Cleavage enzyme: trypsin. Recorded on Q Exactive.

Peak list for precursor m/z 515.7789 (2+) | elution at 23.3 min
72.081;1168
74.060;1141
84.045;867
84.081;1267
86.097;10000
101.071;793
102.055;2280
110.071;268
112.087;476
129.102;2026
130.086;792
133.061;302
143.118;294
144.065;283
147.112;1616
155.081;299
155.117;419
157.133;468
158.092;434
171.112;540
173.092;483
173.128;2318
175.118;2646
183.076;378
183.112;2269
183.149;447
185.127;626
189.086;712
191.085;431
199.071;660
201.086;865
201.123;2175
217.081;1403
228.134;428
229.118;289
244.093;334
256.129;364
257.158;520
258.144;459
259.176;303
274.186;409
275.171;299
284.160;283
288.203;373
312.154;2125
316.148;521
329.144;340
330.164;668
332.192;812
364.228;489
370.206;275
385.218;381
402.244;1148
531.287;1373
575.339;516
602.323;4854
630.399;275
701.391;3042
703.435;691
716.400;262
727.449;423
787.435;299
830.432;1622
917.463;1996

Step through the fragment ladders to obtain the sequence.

For precursor m/z 515.7789 and charge 2+: neutral mass 1029.543 Da.

Here is the y series, read from the C-terminus and starting from water plus a proton (19.018):
y1 175.118: +156.100 = R
y2 274.186: +99.068 = V
y3 402.244: +128.058 = Q
y4 531.287: +129.043 = E
y5 602.323: +71.036 = A
y6 701.391: +99.068 = V
y7 830.432: +129.041 = E
y8 917.463: +87.031 = S
Step from the last y ion to MH+: 113.09 = L/I

We read the b series from the N-terminus, starting from a proton (1.007):
b2 201.123: +200.116 = possibly L/I + S, or T + V (order not shown)
b3 330.164: +129.041 = E

Peptide matched to the spectrum: LSEVAEQVR, computed mass 1029.545 Da. The steps do not tell L from I, so the letters chosen there are not shown by the ladders.

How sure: 0.99
Ions assigned:
- 175.118: y1+ +R
- 274.186: y2+ +V
- 402.244: y3+ +Q
- 531.287: y4+ +E
- 602.323: y5+ +A
- 701.391: y6+ +V
- 830.432: y7+ +E
- 917.463: y8+ +S
- 201.123: b2+ +LS
- 330.164: b3+ +E
- 158.092: y1-NH3+
- 257.158: y2-NH3+
- 385.218: y3-NH3+
- 183.112: b2-H2O+
- 312.154: b3-H2O+
- 173.128: a2+
- 143.118: internal VA-CO
- 171.112: internal VA
- 173.092: internal AE-CO
- 183.076: internal AE-H2O
- 189.086: internal SE-CO
- 199.071: internal SE-H2O
- 201.086: internal AE
- 217.081: internal SE
- 228.134: internal QV
- 229.118: internal EV
- 316.148: internal SEV
- 329.144: internal AEQ
- 72.081: imm. V
- 84.045: imm. E-H2O
- 86.097: imm. L/I
- 101.071: imm. Q
- 102.055: imm. E
- 112.087: imm. R-NH3